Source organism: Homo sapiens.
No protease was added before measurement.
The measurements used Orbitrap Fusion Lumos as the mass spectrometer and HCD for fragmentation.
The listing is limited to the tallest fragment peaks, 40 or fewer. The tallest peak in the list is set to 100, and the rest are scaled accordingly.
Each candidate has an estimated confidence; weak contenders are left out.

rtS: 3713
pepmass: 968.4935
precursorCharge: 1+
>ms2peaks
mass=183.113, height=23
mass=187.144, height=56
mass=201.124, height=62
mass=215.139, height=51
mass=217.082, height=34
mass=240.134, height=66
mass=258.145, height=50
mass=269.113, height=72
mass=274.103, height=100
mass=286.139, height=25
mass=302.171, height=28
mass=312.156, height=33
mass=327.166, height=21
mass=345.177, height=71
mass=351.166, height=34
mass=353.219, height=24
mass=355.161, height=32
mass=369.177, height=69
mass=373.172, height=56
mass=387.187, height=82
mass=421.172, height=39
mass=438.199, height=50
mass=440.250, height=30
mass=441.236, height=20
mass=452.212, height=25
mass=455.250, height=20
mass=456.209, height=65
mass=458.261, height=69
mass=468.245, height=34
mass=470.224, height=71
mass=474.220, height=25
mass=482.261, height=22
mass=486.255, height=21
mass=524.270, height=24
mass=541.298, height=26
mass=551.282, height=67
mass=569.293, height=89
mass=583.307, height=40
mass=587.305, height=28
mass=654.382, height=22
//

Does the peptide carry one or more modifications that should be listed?
No, there is none to report.

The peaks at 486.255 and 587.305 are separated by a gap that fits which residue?
The match is threonine (T): gap 101.050, residue mass 101.048.

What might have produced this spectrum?
LSEGVTISY, probability 99%

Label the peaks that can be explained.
{"274.10": "internal SEG", "569.29": "b6-H2O", "387.19": "b4", "269.11": "y2", "369.18": "b4-H2O", "458.26": "a5", "240.13": "internal GVT-H2O", "201.12": "b2", "373.17": "internal SEGV", "258.15": "internal GVT", "468.25": "b5-H2O", "587.31": "b6", "302.17": "a3", "286.14": "internal EGV", "486.26": "b5"}

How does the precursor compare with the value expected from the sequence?
The deviation from the calculated m/z of 968.4935 is 0.0 ppm.

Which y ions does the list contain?
y2.

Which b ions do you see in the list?
b2, b4, b5 and b6.

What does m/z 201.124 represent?
m/z 201.124 represents b2, namely the first 2 residues (LS), charge 1+.